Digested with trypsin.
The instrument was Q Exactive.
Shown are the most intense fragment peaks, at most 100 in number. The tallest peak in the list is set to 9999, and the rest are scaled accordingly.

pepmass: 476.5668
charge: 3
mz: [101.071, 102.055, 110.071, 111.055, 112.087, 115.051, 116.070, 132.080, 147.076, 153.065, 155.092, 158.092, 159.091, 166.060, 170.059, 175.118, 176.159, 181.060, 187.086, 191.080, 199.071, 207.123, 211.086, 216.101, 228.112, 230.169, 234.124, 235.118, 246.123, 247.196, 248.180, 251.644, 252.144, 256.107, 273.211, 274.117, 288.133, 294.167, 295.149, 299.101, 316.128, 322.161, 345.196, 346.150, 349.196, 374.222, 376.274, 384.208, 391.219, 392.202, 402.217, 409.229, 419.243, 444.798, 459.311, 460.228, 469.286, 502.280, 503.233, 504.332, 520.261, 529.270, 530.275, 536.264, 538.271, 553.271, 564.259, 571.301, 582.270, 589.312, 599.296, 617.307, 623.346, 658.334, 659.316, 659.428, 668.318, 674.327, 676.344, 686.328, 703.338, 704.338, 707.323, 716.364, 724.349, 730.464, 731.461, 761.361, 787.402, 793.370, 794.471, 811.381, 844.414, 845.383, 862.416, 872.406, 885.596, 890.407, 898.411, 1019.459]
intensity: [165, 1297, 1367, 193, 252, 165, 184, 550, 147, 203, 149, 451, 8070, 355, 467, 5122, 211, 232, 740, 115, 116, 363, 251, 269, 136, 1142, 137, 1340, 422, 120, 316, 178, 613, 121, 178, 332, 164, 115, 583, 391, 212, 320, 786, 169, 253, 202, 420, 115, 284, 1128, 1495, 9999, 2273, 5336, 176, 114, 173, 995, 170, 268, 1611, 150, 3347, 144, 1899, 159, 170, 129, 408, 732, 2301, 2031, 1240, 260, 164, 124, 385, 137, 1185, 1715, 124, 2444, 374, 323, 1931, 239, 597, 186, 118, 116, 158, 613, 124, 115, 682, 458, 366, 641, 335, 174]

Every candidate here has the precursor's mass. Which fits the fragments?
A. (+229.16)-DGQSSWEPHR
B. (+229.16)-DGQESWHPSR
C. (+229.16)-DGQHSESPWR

A
b and y ions matched to peaks: 12 for A, 6 for B and 7 for C.

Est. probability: 0.99
Identified fragments: 101.071 [Q immonium], 102.055 [E immonium], 110.071 [H immonium], 112.087 [R-NH3 immonium], 158.092 [y1-NH3], 159.091 [W immonium], 175.118 [y1], 207.123 [internal PH-CO], 230.169 [cleaved tag], 235.118 [internal PH], 246.123 [internal SW-CO], 256.107 [internal SW-H2O], 274.117 [internal SW], 288.133 [internal WE-CO], 294.167 [y2-H2O], 295.149 [y2-NH3], 316.128 [internal WE], 345.196 [b1], 374.222 [a2], 384.208 [b2-H2O], 391.219 [y3-H2O], 392.202 [y3-NH3], 402.217 [b2], 409.229 [y3], 502.280 [a3], 520.261 [y4-H2O], 530.275 [b3], 538.271 [y4], 589.312 [a4], 599.296 [b4-H2O], 617.307 [b4], 676.344 [a5], 686.328 [b5-H2O], 704.338 [b5], 707.323 [y5-NH3], 724.349 [y5], 793.370 [y6-H2O], 811.381 [y6], 872.406 [b6-H2O], 898.411 [y7], 1019.459 [b7]